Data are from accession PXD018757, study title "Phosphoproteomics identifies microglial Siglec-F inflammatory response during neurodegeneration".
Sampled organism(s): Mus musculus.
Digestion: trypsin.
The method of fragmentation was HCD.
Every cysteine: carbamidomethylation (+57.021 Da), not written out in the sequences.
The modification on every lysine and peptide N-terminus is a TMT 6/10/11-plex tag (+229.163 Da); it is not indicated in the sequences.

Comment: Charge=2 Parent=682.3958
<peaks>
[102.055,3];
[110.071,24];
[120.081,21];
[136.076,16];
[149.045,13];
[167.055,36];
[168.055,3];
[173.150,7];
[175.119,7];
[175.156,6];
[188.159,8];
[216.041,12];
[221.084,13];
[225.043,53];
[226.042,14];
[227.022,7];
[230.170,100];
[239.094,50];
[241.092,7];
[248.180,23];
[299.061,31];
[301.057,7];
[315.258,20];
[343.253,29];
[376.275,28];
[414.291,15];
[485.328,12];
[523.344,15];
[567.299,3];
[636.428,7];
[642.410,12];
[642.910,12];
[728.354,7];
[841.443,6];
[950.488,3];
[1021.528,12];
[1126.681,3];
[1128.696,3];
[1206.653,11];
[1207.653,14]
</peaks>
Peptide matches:
#1 IAAY(ph)LFK	high
Mods: phosphorylation on Y4
Elemental formula: C58[13C]8H105N10[15N]2O16P
Calculated mass: 1362.7718 Da
Precursor error: +3.8 ppm
Precursor neutral mass: 1362.777 Da
Order not shown by the fragments: none
What each peak is:
<peaks>
[102.055,3] (?);
[110.071,24] (?);
[120.081,21] (immonium F);
[136.076,16] (immonium Y);
[149.045,13] (?);
[167.055,36] (?);
[168.055,3] (?);
[173.150,7] (?);
[175.119,7] (?);
[175.156,6] (?);
[188.159,8] (?);
[216.041,12] (immonium Y(ph));
[221.084,13] (?);
[225.043,53] (?);
[226.042,14] (?);
[227.022,7] (?);
[230.170,100] (whole tag);
[239.094,50] (?);
[241.092,7] (?);
[248.180,23] (?);
[299.061,31] (?);
[301.057,7] (?);
[315.258,20] (a1);
[343.253,29] (b1);
[376.275,28] (y1);
[414.291,15] (b2);
[485.328,12] (b3);
[523.344,15] (y2);
[567.299,3] (?);
[636.428,7] (y3);
[642.410,12] (?);
[642.910,12] (?);
[728.354,7] (b4);
[841.443,6] (b5);
[950.488,3] (y5);
[1021.528,12] (y6);
[1126.681,3] (?);
[1128.696,3] (?);
[1206.653,11] (?);
[1207.653,14] (?)
</peaks>